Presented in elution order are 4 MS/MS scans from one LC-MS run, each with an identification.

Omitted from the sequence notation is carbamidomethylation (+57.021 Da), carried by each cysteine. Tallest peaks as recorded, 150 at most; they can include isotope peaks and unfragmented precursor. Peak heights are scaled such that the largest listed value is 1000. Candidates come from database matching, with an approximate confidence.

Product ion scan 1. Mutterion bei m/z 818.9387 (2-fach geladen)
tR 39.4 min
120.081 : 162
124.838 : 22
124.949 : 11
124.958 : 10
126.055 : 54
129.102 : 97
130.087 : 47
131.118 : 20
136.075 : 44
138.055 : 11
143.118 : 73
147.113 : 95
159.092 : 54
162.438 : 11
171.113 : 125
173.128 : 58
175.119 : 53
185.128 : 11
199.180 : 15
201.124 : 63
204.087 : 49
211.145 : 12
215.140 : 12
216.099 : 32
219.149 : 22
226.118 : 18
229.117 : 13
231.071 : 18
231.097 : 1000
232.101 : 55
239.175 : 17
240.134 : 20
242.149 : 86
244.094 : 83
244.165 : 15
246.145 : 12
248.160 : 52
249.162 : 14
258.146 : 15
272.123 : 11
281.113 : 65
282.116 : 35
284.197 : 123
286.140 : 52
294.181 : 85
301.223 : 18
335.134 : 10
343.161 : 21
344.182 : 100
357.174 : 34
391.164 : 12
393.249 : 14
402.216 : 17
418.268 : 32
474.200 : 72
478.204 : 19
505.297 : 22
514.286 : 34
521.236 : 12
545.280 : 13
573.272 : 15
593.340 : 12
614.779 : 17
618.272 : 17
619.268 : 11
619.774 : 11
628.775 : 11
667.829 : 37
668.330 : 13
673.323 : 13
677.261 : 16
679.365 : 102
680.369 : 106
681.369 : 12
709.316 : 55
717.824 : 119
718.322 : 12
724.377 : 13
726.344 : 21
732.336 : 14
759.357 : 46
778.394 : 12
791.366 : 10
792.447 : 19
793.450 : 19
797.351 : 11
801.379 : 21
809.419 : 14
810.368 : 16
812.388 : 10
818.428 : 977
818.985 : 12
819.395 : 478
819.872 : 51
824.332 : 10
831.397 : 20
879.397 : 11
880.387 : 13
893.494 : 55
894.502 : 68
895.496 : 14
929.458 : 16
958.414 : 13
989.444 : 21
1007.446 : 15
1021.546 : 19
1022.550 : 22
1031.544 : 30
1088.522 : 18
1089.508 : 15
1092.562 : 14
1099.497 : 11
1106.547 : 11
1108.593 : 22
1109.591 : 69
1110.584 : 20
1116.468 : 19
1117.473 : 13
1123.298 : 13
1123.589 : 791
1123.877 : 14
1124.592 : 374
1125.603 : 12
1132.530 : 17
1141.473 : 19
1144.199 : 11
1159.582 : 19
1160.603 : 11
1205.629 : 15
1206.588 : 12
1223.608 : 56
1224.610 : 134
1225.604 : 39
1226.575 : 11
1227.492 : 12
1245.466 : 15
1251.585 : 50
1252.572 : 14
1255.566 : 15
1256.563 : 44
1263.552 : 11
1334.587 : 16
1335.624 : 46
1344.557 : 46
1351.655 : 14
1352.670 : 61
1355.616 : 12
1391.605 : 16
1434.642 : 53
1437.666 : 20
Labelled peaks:
ion	m/z
y1 +K	147.113
y2 +T	248.160
y4 +GI	418.268
y5 +S	505.297
y7 +SS	679.365
y8 +I	792.447
y9 +T	893.494
y10 +Q	1021.546
y11 +S	1108.593
y12 +D	1223.608
y13 +Q	1351.655
b2 +GL	171.113
b3 +L	284.197
y1-H2O	129.102
y1-NH3	130.087
y12-NH3	1206.588
y13-NH3 2+	667.829
y14-NH3 2+	724.377
a2	143.118
precursor-NH3 2+	809.419
y2 isotope	249.162
y13-NH3 2+ isotope	668.330
y7 isotope	680.369
y7 2nd isotope	681.369
y8 isotope	793.450
y9 isotope	894.502
y10 isotope	1022.550
y11 isotope	1109.591
y12 isotope	1224.610
y12 2nd isotope	1225.604
y13 isotope	1352.670
Candidates: {"GLLQDSQTISSSGITK with an M+2 precursor": "near certain, 98%"}
Monoisotopic mass: 1633.8523 Da

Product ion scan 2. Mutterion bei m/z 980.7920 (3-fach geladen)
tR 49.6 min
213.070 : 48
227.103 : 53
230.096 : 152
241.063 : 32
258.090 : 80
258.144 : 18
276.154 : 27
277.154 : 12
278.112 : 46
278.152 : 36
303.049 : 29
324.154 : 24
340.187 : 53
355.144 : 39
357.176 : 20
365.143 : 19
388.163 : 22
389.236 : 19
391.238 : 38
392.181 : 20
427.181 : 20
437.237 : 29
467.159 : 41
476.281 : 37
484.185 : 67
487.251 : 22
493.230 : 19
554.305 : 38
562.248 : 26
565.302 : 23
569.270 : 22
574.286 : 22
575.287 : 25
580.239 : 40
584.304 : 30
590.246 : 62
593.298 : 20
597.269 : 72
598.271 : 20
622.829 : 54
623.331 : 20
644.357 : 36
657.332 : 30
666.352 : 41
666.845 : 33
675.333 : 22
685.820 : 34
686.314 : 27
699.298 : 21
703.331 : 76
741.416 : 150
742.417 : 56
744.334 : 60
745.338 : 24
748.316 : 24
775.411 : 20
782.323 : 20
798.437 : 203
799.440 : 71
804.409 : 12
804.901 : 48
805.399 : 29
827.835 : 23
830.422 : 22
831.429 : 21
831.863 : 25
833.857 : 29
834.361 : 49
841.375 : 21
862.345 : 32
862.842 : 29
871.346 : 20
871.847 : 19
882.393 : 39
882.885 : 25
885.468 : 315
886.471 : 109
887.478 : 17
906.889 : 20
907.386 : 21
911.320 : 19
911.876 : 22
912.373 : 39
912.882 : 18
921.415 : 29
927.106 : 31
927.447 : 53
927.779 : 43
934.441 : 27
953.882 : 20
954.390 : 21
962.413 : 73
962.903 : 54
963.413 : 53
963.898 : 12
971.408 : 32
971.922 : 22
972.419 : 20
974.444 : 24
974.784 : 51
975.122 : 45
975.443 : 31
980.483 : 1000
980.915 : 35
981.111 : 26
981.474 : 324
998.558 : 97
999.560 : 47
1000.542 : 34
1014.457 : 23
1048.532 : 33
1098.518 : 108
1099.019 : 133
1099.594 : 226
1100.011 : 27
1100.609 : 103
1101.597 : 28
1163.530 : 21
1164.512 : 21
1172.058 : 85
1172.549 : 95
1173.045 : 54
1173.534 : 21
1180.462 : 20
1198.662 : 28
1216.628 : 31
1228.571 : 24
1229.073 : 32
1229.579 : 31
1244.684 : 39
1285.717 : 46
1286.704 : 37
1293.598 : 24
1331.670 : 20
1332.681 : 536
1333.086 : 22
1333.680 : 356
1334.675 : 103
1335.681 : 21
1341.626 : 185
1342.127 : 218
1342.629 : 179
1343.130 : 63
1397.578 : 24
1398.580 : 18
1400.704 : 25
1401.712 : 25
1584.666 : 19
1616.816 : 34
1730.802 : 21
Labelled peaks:
ion	m/z
y2 +EK	276.154
y3 +I	389.236
y4 +S	476.281
y6 +PA	644.357
y7 +P	741.416
y8 +G	798.437
y9 +S	885.468
y10 +I	998.558
y11 +T	1099.594
y12 +V	1198.662
y13 +S	1285.717
y14 +D	1400.704
y16 +SE	1616.816
y18 2+ +HN	934.441
y19 2+ +C	1014.457
y21 2+ +PA	1098.518
y22 2+ +F	1172.058
y23 2+ +I	1228.571
y25 2+ +PE	1341.626
y26 3+ +P	927.106
b2 +CP	258.090
b3 +P	355.144
b4 +E	484.185
b5 +I	597.269
b6 +F	744.334
b7 +P	841.375
b14 2+	827.835
b15 2+ +S	871.346
b17 2+ +VT	971.408
y2-H2O	258.144
y22-NH3 2+	1163.530
b15-H2O 2+	862.345
b16-H2O 2+	911.876
b16-NH3 2+	912.373
b17-H2O 2+	962.413
a2	230.096
precursor-H2O 3+	974.444
precursor-NH3 3+	974.784
PE internal	227.103
PPE internal	324.154
PEI internal	340.187
PPEI internal	437.237
PEIF internal	487.251
PPEIF internal	584.304
y2 isotope	277.154
b5 isotope	598.271
y7 isotope	742.417
b6 isotope	745.338
y8 isotope	799.440
b15-H2O 2+ isotope	862.842
b15 2+ isotope	871.847
y9 isotope	886.471
y9 2nd isotope	887.478
b16-NH3 2+ isotope	912.882
y26 3+ isotope	927.447
y26 3+ 2nd isotope	927.779
precursor-NH3 3+ isotope	975.122
y10 isotope	999.560
y21 2+ isotope	1099.019
y23 2+ isotope	1229.073
y23 2+ 2nd isotope	1229.579
y25 2+ isotope	1342.127
y25 2+ 2nd isotope	1342.629
y25 2+ 3rd isotope	1343.130
y14 isotope	1401.712
Candidates: {"CPPEIFPACHNSEDSVTISGPPASIEK with an M+1 precursor": "near certain, 99%"}
Monoisotopic mass: 2938.3477 Da

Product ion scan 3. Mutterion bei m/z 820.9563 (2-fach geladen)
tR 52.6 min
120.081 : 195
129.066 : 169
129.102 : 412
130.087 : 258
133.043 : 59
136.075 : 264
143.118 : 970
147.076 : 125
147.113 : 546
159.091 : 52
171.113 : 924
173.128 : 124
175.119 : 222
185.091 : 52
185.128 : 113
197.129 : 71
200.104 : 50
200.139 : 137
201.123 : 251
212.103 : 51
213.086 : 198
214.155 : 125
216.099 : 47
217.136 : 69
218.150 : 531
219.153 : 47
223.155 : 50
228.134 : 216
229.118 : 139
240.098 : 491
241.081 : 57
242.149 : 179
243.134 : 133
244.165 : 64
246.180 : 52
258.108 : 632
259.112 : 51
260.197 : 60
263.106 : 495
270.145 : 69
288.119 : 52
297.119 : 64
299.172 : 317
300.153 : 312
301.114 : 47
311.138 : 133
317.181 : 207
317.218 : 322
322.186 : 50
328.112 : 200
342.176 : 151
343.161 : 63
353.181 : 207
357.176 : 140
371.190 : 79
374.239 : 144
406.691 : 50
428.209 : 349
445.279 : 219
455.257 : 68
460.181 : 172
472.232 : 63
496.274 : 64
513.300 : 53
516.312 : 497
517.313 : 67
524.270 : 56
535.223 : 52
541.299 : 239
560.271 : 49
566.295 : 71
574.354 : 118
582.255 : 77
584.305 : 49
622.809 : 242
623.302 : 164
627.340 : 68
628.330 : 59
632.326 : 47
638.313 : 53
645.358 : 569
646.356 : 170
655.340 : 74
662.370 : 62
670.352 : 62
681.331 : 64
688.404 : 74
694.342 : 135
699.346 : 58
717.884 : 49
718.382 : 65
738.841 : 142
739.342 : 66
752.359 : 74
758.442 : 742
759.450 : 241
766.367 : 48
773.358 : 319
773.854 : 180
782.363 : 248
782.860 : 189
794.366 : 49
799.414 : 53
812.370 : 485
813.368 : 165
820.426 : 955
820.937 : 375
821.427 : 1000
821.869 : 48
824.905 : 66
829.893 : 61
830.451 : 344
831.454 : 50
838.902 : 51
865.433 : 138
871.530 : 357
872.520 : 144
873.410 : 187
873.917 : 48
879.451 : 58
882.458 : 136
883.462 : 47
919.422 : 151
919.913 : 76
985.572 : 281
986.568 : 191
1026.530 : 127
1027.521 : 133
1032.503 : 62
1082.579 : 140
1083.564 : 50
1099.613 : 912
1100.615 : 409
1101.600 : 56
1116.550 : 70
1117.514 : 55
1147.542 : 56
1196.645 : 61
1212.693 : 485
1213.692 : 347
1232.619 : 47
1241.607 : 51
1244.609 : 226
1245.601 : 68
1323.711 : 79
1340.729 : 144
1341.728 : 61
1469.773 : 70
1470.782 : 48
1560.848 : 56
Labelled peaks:
ion	m/z
y1 +K	147.113
y2 +A	218.150
y3 +V	317.218
y4 +Q	445.279
y5 +A	516.312
y6 +E	645.358
y7 +L	758.442
y8 +L	871.530
y9 +N	985.572
y10 +N	1099.613
y11 +L	1212.693
y12 +Q	1340.729
y13 +E	1469.773
b2 +AV	171.113
b3 +E	300.153
b4 +Q	428.209
b5 +L	541.299
b6 +N	655.340
b8 +NL	882.458
b12	1323.711
y1-H2O	129.102
y1-NH3	130.087
y2-H2O	200.139
y2-NH3	201.123
y6-H2O	627.340
y6-NH3	628.330
y10-NH3	1082.579
y12-NH3 2+	662.370
b5-NH3	524.270
b6-NH3	638.313
b7-NH3	752.359
b8-NH3	865.433
a2	143.118
a5	513.300
AQ internal	200.104
QL-CO internal	214.155
LN internal	228.134
VE internal	229.118
EQ-H2O internal	240.098
QL internal	242.149
LE internal	243.134
EQ internal	258.108
AQV internal	299.172
LNN internal	342.176
EQL-H2O internal	353.181
VEQ internal	357.176
EQL internal	371.190
y2 isotope	219.153
EQ internal isotope	259.112
y5 isotope	517.313
y6 isotope	646.356
y7 isotope	759.450
b8 isotope	883.462
y9 isotope	986.568
y10 isotope	1100.615
y11 isotope	1213.692
y12 isotope	1341.728
y13 isotope	1470.782
Candidates: {"AVEQLNNLLEAQVAK with an M+1 precursor": "near certain, 99%"}
Monoisotopic mass: 1638.8941 Da

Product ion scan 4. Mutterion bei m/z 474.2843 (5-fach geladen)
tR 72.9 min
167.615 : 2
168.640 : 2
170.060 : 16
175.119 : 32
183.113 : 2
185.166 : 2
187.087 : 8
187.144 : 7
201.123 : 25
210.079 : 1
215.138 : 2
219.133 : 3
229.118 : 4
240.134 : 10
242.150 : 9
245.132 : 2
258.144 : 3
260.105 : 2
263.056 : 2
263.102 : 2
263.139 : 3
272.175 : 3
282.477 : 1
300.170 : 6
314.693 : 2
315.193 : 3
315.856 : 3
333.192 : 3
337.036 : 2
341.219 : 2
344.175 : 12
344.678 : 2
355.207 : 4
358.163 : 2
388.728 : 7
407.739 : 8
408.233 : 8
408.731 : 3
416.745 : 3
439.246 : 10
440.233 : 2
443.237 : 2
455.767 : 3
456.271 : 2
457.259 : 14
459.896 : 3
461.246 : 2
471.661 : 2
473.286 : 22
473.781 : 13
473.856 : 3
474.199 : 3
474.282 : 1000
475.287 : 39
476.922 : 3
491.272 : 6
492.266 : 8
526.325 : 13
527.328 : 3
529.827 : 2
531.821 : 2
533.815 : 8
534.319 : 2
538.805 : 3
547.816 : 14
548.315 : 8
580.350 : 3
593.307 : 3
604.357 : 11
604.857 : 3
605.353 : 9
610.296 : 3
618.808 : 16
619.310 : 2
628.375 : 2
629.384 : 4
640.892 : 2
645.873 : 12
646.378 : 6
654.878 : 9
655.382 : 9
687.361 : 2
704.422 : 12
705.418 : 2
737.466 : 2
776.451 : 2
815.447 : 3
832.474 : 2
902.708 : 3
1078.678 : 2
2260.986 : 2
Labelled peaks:
ion	m/z
y3 +HAK	355.207
y4 +H	492.266
y6 +VI	704.422
y7 +Q	832.474
y7 2+	416.745
y8 3+ +L	315.856
y9 2+ +I	529.827
y10 2+ +T	580.350
b2 +DI	229.118
b3 +E	358.163
b8 2+	491.272
b9 2+ +I	547.816
b10 2+ +I	604.357
b11 2+ +T	654.878
y7-NH3	815.447
y7-NH3 2+	408.233
y11-NH3 2+	628.375
b9-H2O 2+	538.805
b11-H2O 2+	645.873
a2	201.123
LQV internal	341.219
y7-NH3 2+ isotope	408.731
b9 2+ isotope	548.315
b10 2+ isotope	604.857
b11-H2O 2+ isotope	646.378
b11 2+ isotope	655.382
Candidates: {"DIEKPLREIITILQVIHHAK with an M+1 precursor": "near certain, 99%"}
Monoisotopic mass: 2365.3846 Da

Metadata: Source species: Psylliodes chrysocephalus. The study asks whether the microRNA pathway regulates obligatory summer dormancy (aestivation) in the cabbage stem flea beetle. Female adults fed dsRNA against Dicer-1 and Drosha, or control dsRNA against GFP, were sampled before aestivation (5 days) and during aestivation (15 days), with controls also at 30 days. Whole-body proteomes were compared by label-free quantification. Experimental condition: material: whole body, adult females (pool of 4). Digestion protease: trypsin. The measurements used Q Exactive as the mass spectrometer and HCD for fragmentation.